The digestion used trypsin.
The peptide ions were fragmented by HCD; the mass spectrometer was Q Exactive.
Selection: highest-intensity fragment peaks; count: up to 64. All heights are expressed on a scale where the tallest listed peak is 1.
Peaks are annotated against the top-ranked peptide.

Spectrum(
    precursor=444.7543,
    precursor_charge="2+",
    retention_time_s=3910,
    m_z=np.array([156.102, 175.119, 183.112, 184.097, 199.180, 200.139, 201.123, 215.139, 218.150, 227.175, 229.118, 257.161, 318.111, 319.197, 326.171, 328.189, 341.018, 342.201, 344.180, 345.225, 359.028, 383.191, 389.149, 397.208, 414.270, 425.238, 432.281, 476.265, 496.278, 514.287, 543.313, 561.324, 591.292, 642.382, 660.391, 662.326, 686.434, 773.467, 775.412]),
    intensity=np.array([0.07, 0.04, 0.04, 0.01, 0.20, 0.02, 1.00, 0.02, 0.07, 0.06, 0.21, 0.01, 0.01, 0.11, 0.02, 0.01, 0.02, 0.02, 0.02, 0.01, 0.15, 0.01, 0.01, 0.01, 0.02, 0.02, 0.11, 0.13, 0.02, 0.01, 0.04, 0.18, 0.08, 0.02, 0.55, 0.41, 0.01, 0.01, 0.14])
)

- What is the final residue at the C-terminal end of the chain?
  The residue is arginine (R).

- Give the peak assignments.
  175.119 y1, 199.180 a2, 227.175 b2, 257.161 y2-NH3, 318.111 int ADM, 345.225 y3, 389.149 int ADMA, 476.265 y4, 591.292 y5, 662.326 y6, 775.412 y7

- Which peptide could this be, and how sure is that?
  ILADMAVR
Reliability: strong
Likely also present: DIVELTAK, 2+, precursor 444.76. Ions: 218.150 y2, 229.118 b2, 319.197 y3, 328.189 b3, 432.281 y4, 561.324 y5, 660.391 y6